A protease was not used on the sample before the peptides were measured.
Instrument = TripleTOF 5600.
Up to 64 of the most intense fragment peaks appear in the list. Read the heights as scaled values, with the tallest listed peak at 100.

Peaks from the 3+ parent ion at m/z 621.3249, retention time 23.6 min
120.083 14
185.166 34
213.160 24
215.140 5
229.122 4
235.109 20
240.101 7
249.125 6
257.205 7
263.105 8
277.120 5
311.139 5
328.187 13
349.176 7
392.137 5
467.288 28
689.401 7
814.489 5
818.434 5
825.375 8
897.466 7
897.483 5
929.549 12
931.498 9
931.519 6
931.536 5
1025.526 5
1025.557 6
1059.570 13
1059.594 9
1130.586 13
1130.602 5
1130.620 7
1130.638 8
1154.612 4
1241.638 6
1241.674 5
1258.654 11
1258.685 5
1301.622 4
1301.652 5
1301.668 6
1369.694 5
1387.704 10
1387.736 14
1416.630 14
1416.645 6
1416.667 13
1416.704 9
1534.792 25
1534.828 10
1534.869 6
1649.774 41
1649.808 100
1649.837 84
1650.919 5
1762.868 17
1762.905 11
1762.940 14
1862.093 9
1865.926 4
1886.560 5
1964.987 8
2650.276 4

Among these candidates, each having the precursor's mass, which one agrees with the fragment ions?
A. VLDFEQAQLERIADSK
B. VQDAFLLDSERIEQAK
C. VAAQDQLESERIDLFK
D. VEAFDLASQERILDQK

Selected: A, VLDFEQAQLERIADSK. Matching the b and y ions to the spectrum gives 13 for A, 2 for B, 1 for C and 2 for D.

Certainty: almost certain, 99%
What each peak is: [(349.176, "y3"), (689.401, "y6"), (818.434, "y7"), (931.519, "y8"), (1059.570, "y9"), (1130.620, "y10"), (1258.685, "y11"), (1387.704, "y12"), (1534.792, "y13"), (1649.808, "y14"), (1762.905, "y15"), (213.160, "b2"), (328.187, "b3"), (1241.638, "y11-17"), (1369.694, "y12-18"), (185.166, "a2"), (120.083, "F immonium")]